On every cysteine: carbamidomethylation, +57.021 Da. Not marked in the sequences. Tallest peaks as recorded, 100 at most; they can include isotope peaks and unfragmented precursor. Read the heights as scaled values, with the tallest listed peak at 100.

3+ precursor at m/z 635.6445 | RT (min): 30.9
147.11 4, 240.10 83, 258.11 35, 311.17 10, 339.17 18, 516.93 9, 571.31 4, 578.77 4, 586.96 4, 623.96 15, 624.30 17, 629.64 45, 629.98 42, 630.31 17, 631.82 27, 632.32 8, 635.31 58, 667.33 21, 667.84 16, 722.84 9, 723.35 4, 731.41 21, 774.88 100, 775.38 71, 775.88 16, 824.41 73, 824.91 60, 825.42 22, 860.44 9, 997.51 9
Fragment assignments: y1 147.11, b2-H2O 240.10, b2 258.11, b3-H2O 339.17, y14^3+ 516.93, precursor-H2O^3+ 629.64, precursor-H2O^3+ 13C 629.98, precursor-H2O^3+ 13C2 630.31, y11^2+ 631.82, y11^2+ 13C 632.32, y12^2+ 667.33, y12^2+ 13C 667.84, y13-NH3^2+ 722.84, y7 731.41, y14^2+ 774.88, y14^2+ 13C 775.38, y14^2+ 13C2 775.88, y15^2+ 824.41, y15^2+ 13C 824.91, y15^2+ 13C2 825.42, y8 860.44, y9 997.51
Best candidate: EQVSQAHQHEGQTGQLK
Probability: 99%
Other candidates: none
Modified residues: none
Formula: C78H125N27O29
Calculated monoisotopic mass: 1903.9137 Da
Precursor mass error: -1.0 ppm
Bonds covered: 8 of 16
Taxon: Pseudomonas putida
Observed mass: 1903.912 Da

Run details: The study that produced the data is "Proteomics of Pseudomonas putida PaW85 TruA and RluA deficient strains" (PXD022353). Source species: Pseudomonas putida KT2440. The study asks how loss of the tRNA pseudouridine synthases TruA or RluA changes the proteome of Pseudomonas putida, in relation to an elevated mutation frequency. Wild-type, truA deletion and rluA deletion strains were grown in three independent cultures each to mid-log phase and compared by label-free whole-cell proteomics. The sample: strain: PaW85 (KT2440 isogenic); material: whole cells; genotype: rluA deletion; medium: M9 glucose + casamino acids; time: mid-log phase. enzyme=trypsin. Instrument used: LTQ Orbitrap XL.